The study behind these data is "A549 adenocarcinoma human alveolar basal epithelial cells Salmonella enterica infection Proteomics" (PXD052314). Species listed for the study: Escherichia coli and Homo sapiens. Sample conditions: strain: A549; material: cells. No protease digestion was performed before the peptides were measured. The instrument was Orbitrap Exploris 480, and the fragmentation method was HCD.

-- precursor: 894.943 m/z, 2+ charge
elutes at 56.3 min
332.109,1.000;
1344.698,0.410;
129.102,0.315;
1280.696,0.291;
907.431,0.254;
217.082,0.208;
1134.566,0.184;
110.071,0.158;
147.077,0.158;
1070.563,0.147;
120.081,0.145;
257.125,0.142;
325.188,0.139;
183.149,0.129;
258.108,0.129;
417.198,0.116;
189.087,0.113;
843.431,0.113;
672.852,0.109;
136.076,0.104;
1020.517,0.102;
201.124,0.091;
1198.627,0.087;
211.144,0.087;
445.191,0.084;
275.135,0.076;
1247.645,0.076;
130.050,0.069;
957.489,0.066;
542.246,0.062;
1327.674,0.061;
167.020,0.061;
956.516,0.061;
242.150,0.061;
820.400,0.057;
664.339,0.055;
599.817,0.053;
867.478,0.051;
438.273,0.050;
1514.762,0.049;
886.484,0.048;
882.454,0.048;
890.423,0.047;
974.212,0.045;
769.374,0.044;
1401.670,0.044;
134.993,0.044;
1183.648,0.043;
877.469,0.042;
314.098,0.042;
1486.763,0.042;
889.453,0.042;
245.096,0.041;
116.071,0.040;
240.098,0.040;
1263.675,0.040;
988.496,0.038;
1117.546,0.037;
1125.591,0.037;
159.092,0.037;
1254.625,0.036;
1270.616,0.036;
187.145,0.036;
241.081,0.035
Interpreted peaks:
147.08 → y1 +Q
275.14 → y2 +Q
820.40 → y6
907.43 → y7 +S
1020.52 → y8 +I
1134.57 → y9 +N
1247.65 → y10 +L
1344.70 → y11 +P
672.85 → y11^2+
217.08 → b2 +SE
332.11 → b3 +D
445.19 → b4 +L
542.25 → b5 +P
769.37 → b7 +LN
882.45 → b8 +I
1125.59 → b10 +SR
1254.63 → b11 +E
1401.67 → b12 +M[Oxidation]
1514.76 → b13 +L
130.05 → y1-NH3
257.13 → y2-H2O
258.11 → y2-NH3
843.43 → y7-CH4SO
956.52 → y8-CH4SO
1070.56 → y9-CH4SO
1183.65 → y10-CH4SO
1280.70 → y11-CH4SO
1327.67 → y11-NH3
664.34 → y11-NH3^2+
314.10 → b3-H2O
189.09 → a2
417.20 → a4
1486.76 → a13
183.15 → internal LP-CO
201.12 → internal IS
211.14 → internal LP
242.15 → internal LQ
325.19 → internal PLN
438.27 → internal LPLN
Best hit: SEDLPLNISREM[Oxidation]LQQ - firm
Modifications: oxidation on M12 | Chemical formula: C74H125N21O28S | Explained intensity: 75%